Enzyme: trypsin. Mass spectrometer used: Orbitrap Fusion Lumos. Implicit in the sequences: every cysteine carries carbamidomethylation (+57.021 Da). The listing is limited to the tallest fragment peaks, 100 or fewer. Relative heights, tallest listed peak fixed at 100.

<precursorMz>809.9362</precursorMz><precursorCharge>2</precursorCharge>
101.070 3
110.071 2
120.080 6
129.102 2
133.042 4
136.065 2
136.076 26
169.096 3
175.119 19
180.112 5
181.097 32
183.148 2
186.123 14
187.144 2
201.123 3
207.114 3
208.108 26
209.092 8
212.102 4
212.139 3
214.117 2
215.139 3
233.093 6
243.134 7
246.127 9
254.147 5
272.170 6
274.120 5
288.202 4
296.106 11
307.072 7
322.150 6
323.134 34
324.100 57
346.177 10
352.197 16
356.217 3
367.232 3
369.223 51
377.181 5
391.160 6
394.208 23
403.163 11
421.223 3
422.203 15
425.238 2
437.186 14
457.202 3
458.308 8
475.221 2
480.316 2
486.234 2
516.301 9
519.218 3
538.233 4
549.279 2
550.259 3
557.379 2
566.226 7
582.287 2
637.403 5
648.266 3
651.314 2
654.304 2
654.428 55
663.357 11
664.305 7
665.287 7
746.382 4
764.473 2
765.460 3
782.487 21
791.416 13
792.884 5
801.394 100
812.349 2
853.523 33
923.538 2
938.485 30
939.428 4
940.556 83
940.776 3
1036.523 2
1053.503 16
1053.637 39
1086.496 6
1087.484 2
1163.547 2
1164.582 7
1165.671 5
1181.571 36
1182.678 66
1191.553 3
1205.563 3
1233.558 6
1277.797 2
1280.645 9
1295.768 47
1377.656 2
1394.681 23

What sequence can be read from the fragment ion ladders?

The precursor appears at m/z 809.9362 with charge 2+; its neutral mass is 1617.858 Da.

y fragments, read from the C-terminus, starting with one water and one proton (19.018):
y1 175.119: +156.101 = R
y2 288.202: +113.083 = L/I
y4 458.308: +170.106 = a gap (could be A + V, or G + L/I, in either order)
y5 557.379: +99.071 = V
y6 654.428: +97.049 = P
y7 782.487: +128.059 = Q
y8 853.523: +71.036 = A
y9 940.556: +87.033 = S
y10 1053.637: +113.081 = L/I
y11 1182.678: +129.041 = E
y12 1295.768: +113.090 = L/I
Interval from the last y ion to the full peptide (MH+): 323.10 = a gap (could be C(+57.02) + Y, in either order)

Take a proton (1.007) as the start and read the b series from the N-terminus:
b2 324.100: +323.093 = a gap (could be C(+57.02) + Y, in either order)
b3 437.186: +113.086 = L/I
b4 566.226: +129.040 = E

From these steps alone: [323.093]LELSAQPV[170.106]LR. Read L as L or I.

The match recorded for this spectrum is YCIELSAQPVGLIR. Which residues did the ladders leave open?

YC[Carbamidomethyl] weighs 323.094, for the gap of 323.093.
GL weighs 170.106, for the gap of 170.106.
The whole peptide comes to 1617.855 Da, against 1617.858 measured.

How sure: secure
Identified fragments: 101.070 is immonium Q, 133.042 is immonium C(cam), 136.076 is immonium Y, 175.119 is y1, 201.123 is internal-LS, 215.139 is internal-IE-CO, 243.134 is internal-IE, 246.127 is internal-CI-CO, 254.147 is internal-PVG, 274.120 is internal-CI, 288.202 is y2, 296.106 is a2, 324.100 is b2, 356.217 is internal-IEL, 367.232 is internal-PVGL, 403.163 is internal-CIE, 437.186 is b3, 458.308 is y4, 480.316 is internal-PVGLI, 538.233 is a4, 557.379 is y5, 566.226 is b4, 637.403 is y6-NH3, 654.428 is y6, 765.460 is y7-NH3, 782.487 is y7, 853.523 is y8, 923.538 is y9-NH3, 940.556 is y9, 1053.637 is y10, 1182.678 is y11, 1295.768 is y12